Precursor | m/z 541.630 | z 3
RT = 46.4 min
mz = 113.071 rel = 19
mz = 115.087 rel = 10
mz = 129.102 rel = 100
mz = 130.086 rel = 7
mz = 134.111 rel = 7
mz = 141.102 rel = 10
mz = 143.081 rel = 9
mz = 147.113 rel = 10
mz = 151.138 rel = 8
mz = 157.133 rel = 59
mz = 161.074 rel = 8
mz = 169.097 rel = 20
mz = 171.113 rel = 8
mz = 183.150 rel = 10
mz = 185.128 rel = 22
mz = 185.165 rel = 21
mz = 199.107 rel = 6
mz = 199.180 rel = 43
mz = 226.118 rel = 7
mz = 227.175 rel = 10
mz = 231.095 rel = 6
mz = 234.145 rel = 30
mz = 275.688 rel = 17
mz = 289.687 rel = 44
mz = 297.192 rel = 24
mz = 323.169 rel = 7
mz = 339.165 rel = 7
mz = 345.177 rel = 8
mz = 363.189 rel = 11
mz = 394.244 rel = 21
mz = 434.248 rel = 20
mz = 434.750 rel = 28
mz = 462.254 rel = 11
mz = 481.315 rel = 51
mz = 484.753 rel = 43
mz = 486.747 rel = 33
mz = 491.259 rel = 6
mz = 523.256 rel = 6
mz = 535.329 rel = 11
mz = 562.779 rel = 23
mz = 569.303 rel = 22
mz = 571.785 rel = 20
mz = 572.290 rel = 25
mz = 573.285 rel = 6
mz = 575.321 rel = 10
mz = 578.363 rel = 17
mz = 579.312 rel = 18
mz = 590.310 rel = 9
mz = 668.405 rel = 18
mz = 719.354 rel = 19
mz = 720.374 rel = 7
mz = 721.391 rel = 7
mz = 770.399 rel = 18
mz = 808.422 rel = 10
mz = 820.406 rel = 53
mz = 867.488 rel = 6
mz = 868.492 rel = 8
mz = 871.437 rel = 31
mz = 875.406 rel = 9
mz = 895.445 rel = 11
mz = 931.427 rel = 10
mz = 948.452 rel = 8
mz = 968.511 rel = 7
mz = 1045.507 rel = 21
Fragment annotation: y1 147.113, y2 234.145, y3 363.189, y4 462.254, y5 590.310, y6 719.354, y7 820.406, y8 948.452, y9 1045.507, y9(2+) 523.256, y10(2+) 571.785, b2 185.128, b5 481.315, b6 578.363, b6(2+) 289.687, y1-18 129.102, y1-17 130.086, y3-18 345.177, y5-17 573.285, y8-17 931.427, y10-18(2+) 562.779, a2 157.133, int. KPA 297.192, int. PPQ 323.169, int. KPAP 394.244, int. PAPPQ 491.259, y10(2+) 13C 572.290
Putative IDs:
1. AIKPAPPQTEQVESK, firm
Calculated monoisotopic mass: 1621.8675 Da
Share of listed intensity explained: 54%
Bond coverage: 11 of 14
Neutral mass: 1621.868 Da
Order taken from the database: A1-I2, K3-A5

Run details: The sample was obtained from Homo sapiens. Recorded for this sample: material: cultured cells; method: SILAC triplex (light, medium, heavy), Q Exactive HCD DDA; mixed cell types: embryonic stem cells, embryonic stem cell-derived MSC, bone marrow-derived MSC; extract: nuclear protein fraction; fraction: 6. Fragment ions were generated by HCD.